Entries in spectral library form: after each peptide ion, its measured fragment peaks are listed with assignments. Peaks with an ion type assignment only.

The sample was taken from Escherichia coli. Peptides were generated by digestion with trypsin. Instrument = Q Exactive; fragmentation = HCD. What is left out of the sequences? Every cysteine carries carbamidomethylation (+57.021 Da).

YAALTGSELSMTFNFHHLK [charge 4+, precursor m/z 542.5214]
102.055=337(imm. E) 104.053=236(imm. M) 110.071=347(imm. H) 120.081=558(imm. F) 129.102=331(y1-18)
130.086=188(y1-17) 136.076=999(imm. Y) 147.113=285(y1) 207.113=401(a2) 235.108=377(b2)
260.197=150(y2) 306.145=281(b3) 397.255=305(y3) 471.750=153(y7^2+) 522.276=311(y8^2+)
534.316=217(y4) 587.796=168(y9^2+) 631.310=306(y10^2+) 795.427=243(y6) 942.493=230(y7)
1043.543=276(y8)
Posterior probability: 99%

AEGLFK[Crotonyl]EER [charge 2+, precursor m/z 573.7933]
102.055=371(imm. E) 120.081=662(imm. F) 173.092=784(a2) 175.119=425(y1) 201.087=581(b2)
258.109=617(b3) 304.162=261(y2) 344.197=75(internal FK[Crotonyl]) 388.701=193(y5^2+) 433.204=295(y3)
629.325=523(y4) 776.394=999(y5) 889.483=117(y6) 946.500=867(y7)
Posterior probability: 99%

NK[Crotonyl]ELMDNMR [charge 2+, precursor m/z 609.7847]
104.053=33(imm. M) 175.119=187(y1) 289.133=35(y2-17) 294.145=154(b2-17) 306.160=64(y2)
311.171=694(b2) 361.118=36(internal MDN) 420.203=455(y3) 422.200=28(b3-18) 423.187=35(b3-17)
440.215=191(b3) 518.203=27(y4-17) 535.229=256(y4) 553.296=36(b4) 666.270=457(y5)
779.355=754(y6) 890.386=251(y7-18) 908.398=999(y7)
Posterior probability: 99%